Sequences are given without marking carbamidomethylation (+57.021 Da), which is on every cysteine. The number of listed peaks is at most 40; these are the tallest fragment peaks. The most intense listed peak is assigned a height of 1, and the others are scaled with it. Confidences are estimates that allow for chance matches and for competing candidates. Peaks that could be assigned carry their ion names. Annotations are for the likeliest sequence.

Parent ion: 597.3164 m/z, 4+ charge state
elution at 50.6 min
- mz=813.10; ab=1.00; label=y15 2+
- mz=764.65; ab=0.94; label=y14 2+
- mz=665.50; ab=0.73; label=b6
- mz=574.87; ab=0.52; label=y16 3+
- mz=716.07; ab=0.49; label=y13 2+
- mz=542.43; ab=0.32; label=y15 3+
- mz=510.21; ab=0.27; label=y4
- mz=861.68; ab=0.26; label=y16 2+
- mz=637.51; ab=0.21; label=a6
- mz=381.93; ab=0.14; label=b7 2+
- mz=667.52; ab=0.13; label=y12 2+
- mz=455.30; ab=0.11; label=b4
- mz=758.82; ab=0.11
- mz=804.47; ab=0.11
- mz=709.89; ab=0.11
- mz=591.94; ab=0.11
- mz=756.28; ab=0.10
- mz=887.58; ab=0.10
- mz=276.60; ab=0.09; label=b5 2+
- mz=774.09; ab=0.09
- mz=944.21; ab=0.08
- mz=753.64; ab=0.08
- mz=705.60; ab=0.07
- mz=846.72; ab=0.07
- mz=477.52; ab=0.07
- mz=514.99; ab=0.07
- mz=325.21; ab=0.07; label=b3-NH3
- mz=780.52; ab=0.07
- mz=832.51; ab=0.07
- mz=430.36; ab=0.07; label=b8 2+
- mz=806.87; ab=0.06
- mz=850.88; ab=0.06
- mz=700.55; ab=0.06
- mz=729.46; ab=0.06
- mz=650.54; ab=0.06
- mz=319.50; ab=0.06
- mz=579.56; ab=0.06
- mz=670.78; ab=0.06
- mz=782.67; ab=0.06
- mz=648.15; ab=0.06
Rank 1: ARNLPLPPPPPPRGGDLMGYDR
Conf.: 0.90
Modified residues: none; Calculated monoisotopic mass: 2385.2376 Da; Mass error: -0.4 ppm; Intensity explained: 74%; Source protein: Heterogeneous nuclear ribonucleoprotein K (HNRNPK, A0A6J0VAE7); Position in protein: 275-296; Taxon: Pogona vitticeps

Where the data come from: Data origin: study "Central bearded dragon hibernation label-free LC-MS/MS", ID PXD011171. The specimen is from Pogona vitticeps. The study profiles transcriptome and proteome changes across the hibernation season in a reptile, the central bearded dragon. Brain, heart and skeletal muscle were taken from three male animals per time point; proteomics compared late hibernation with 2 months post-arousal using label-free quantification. The proteins had been digested by trypsin. The mass spectrometer used for acquisition was Orbitrap Fusion Lumos. Fragment masses are of low resolution, good to about 0.5 m/z.